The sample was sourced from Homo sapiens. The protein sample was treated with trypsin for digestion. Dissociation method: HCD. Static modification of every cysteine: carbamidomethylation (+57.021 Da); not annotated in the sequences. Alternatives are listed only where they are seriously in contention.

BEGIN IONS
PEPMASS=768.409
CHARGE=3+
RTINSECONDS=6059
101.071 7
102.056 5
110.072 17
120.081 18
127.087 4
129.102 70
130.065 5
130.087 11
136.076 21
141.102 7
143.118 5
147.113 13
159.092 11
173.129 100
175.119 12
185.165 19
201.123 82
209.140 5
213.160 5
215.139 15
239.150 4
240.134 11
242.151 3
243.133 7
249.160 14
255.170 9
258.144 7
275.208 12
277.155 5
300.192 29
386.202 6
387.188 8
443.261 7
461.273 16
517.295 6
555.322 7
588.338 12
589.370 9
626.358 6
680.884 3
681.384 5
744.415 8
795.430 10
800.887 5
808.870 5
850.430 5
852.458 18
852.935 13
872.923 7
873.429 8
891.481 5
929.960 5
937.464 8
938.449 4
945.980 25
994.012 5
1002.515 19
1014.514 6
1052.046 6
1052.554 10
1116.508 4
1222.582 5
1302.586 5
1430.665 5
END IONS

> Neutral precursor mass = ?
2302.205 Da, from (m/z − 1.00728) × 3.

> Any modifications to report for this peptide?
No, nothing to report.

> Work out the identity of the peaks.
| m/z | ion |
|---|---|
| 147.113 | y1 +K |
| 275.208 | y2 +K |
| 461.273 | y4 +GE |
| 589.370 | y5 +K |
| 680.884 | y11²⁺ |
| 795.430 | y13²⁺ +ND |
| 852.935 | y14²⁺ +D |
| 945.980 | y15²⁺ +W |
| 1002.515 | y16²⁺ +I |
| 1052.046 | y17²⁺ +V |
| 201.123 | b2 +SL |
| 300.192 | b3 +V |
| 129.102 | y1-H2O |
| 130.087 | y1-NH3 |
| 443.261 | y4-H2O |
| 937.464 | y15-NH3²⁺ |
| 994.012 | y16-NH3²⁺ |
| 173.129 | a2 |
| 185.165 | internal LV-CO |
| 213.160 | internal LV |
| 215.139 | internal LT |
| 240.134 | internal EK-H2O |
| 242.151 | internal IQ |
| 258.144 | internal EK |
| 101.071 | imm Q |
| 102.056 | imm E |
| 159.092 | imm W |
| 1052.554 | y17²⁺ isotope |

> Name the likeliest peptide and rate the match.
SLVIWDNDRLTCIQKGEKK
How sure: 0.99

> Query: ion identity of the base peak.
m/z 173.129 corresponds to a2, i.e. the first 2 residues (SL), charge 1+, minus CO.

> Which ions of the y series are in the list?
y1, y2, y4, y5, y11, y13, y14, y15, y16 and y17.

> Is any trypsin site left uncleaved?
3 altogether: after R9, K15 and K18.

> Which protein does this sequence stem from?
Retinoid-binding protein 7 (RBP7, Q96R05), residues 85 to 103.